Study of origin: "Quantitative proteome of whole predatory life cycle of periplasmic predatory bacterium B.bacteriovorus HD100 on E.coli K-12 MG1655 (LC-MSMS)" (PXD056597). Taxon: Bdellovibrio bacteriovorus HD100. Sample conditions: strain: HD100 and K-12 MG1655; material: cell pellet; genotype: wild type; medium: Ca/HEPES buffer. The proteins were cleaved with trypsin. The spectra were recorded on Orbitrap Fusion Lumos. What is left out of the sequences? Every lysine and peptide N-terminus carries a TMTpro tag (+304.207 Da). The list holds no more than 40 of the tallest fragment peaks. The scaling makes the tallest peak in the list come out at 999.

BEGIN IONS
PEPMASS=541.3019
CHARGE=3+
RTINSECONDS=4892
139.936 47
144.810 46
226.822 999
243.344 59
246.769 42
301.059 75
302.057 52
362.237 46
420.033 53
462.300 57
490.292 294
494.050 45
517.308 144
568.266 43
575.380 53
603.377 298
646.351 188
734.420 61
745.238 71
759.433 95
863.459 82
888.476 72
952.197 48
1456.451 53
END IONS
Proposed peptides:
  GQLMEIESALAR (0.99)
Modifications: only the fixed ones
Explained intensity: 46%
Cleavages seen: 7 of 11
From protein: DnaK deletion suppressor protein (dksA, Q6MHM2)
Location: 77-88
Taxon: Bdellovibrio bacteriovorus
Neutral mass: 1620.884 Da
Identified fragments: b1 (362.24); a2 (462.30); b2 (490.29); y5 (517.31); a3 (575.38); b3 (603.38); y6 (646.35); b4 (734.42); y7 (759.43); b5 (863.46); y8 (888.48)